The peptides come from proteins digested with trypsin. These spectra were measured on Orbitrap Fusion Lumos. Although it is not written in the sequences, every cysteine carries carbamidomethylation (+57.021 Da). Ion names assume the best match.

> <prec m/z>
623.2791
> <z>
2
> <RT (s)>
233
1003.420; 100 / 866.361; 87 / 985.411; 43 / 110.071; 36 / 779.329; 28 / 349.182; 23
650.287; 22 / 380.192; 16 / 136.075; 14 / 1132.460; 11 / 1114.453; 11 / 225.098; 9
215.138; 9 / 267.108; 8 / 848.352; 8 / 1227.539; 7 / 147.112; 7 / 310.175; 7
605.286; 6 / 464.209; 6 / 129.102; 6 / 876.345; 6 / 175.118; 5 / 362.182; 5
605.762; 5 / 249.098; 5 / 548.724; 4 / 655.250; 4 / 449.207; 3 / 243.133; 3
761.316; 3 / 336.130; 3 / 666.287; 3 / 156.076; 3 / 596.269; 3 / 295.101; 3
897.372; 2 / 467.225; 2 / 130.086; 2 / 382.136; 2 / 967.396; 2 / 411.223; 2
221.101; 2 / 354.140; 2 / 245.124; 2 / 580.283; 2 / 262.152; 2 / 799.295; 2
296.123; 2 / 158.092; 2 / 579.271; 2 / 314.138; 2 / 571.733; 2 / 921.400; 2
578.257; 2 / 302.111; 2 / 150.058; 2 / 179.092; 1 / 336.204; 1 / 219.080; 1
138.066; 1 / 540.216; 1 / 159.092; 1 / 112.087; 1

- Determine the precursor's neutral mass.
  (m/z − 1.00728) × 2 = 1244.544 Da.

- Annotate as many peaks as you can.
  y8+ (1003.42) | y7+ (866.36) | y8-H2O+ (985.41) | imm. H (110.07) | y6+ (779.33) | y3+ (349.18) | y5+ (650.29) | b3+ (380.19) | y9+ (1132.46) | y9-H2O+ (1114.45) | int HS (225.10) | a2+ (215.14) | int EH (267.11) | y7-H2O+ (848.35) | y4+ (464.21) | y1+ (175.12) | b3-H2O+ (362.18) | int EH-H2O (249.10) | b2+ (243.13) | y6-H2O+ (761.32) | int EHS-H2O (336.13) | b5+ (596.27) | b7+ (897.37) | b4+ (467.23) | int EHS (354.14) | y2-NH3+ (245.12) | y2+ (262.15) | y1-NH3+ (158.09) | b5-H2O+ (578.26) | int WD (302.11) | int HSEW (540.22) | imm. W (159.09) | imm. R-NH3 (112.09)

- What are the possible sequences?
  {"LEHSEWDSSR": "99%"}

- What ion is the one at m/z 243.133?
  What appears at m/z 243.133 is b2+, namely the first 2 residues (LE), charge 1+.

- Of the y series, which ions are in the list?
  y1, y2, y3, y4, y5, y6, y7, y8 and y9.